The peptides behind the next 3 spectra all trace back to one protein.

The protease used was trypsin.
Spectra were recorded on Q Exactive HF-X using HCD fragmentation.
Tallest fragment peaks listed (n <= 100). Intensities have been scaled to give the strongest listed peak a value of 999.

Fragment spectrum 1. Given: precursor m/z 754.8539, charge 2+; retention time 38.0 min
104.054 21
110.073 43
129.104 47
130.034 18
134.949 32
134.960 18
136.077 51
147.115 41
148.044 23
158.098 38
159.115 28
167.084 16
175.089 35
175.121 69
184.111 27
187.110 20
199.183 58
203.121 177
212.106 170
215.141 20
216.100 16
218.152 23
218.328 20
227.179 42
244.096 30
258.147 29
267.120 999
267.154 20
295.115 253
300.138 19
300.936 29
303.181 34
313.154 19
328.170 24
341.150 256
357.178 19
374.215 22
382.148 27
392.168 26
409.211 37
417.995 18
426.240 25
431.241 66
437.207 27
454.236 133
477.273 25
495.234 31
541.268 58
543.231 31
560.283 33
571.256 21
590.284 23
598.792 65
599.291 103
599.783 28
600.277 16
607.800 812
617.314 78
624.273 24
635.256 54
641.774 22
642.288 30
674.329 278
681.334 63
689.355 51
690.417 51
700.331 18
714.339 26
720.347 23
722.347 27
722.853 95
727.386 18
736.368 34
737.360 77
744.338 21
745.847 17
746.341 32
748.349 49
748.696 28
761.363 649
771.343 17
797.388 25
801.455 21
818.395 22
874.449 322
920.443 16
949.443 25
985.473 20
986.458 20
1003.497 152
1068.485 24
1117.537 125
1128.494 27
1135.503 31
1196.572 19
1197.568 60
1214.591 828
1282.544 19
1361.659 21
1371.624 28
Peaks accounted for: 267.120 (a2), 1214.591 (y11), 607.800 (y11++), 761.363 (y7), 874.449 (y8), 674.329 (y6), 341.150 (PNE internal), 295.115 (b2), 212.106 (PN internal), 1003.497 (y9), 454.236 (PNEL internal), 1117.537 (y10), 599.291 (y5-H2O), 722.853 (prec-CH4SO++), 175.121 (y1), 431.241 (y3), 598.792 (y11-H2O++), 681.334 (y12++), 1197.568 (y11-NH3), 541.268 (PNELS internal), 635.256 (b5), 748.349 (b6), 303.181 (y2), 560.283 (y4), 746.341 (prec-NH3++), 244.096 (NE internal), 258.147 (LSG internal), 184.111 (PN-CO internal), 392.168 (b3), 328.170 (b3-CH4SO), 720.347 (a6), 104.054 (imm. M), 744.338 (y7-NH3), 571.256 (b5-CH4SO), 1361.659 (y12), 985.473 (y9-H2O), 986.458 (y9-NH3), 1196.572 (y11-H2O), 357.178 (NEL internal), 745.847 (prec-H2O++), 216.100 (NE-CO internal), 600.277 (y5-NH3)
Shortlist:
1. M(+15.99)FPNELSGGEQQR - 0.99

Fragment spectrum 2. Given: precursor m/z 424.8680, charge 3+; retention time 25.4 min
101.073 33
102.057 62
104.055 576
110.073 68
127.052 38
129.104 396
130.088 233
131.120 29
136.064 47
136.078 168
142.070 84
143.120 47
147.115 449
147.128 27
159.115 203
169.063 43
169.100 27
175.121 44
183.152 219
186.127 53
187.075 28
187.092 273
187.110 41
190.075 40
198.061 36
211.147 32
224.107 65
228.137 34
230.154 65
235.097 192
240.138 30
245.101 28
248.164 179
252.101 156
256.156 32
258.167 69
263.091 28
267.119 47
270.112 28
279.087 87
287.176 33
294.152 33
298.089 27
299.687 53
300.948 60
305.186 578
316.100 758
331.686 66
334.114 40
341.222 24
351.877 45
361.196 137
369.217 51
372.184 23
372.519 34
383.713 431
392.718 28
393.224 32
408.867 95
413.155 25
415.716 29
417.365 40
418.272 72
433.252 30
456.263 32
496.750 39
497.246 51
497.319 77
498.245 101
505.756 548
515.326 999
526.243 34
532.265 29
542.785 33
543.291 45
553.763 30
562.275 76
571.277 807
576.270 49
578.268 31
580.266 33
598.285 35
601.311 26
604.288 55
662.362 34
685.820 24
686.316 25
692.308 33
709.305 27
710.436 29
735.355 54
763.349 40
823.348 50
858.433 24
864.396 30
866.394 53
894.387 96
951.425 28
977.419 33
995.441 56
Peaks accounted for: 571.277 (y9++), 104.055 (imm. M), 505.756 (y8++), 147.115 (y1), 129.104 (y1-H2O), 130.088 (y1-NH3), 235.097 (a2), 248.164 (y2), 136.078 (imm. Y), 562.275 (y9-H2O++), 230.154 (y2-H2O), 102.057 (imm. E), 497.246 (y8-NH3++), 496.750 (y8-H2O++), 580.266 (MYRE internal), 578.268 (YREE internal), 263.091 (b2)
Shortlist:
1. MMYREENATK - 0.99
Looks chimeric with: EGM(+15.99)PIGTK, charge 2, m/z 424.72; its peaks: 187.075 (b2), 305.186 (y3), 334.114 (b3), 418.272 (y4), 515.326 (y5), 662.362 (y6)

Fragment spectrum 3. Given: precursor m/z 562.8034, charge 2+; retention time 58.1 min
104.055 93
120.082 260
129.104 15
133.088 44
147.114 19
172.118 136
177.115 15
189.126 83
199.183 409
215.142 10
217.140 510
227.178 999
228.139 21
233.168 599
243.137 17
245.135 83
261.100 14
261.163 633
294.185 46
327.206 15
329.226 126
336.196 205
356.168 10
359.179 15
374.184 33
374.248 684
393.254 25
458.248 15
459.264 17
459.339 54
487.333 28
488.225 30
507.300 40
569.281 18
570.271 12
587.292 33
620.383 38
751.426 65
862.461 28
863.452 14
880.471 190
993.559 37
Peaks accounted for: 217.140 (a2), 120.082 (imm. F), 880.471 (y7), 104.055 (imm. M), 245.135 (b2), 751.426 (y6), 294.185 (y2), 507.300 (y4), 620.383 (y5), 993.559 (y8), 488.225 (EMLN internal), 862.461 (y7-H2O), 393.254 (y3), 147.114 (y1), 129.104 (y1-H2O), 359.179 (MLN internal), 327.206 (LNV internal), 458.248 (MLNV internal), 356.168 (b3-H2O)
Shortlist:
1. MIEMLNVFK - 0.99

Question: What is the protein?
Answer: Cell division ATP-binding protein FtsE (ftsE, A0AAW9JU31, Carnobacterium maltaromaticum).

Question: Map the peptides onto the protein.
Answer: MIEMLNVFK (1-9), MMYREENATK (47-56), MFPNELSGGEQQR (133-145).

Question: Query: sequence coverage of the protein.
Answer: Coverage by residue: 32 of 228 (14%).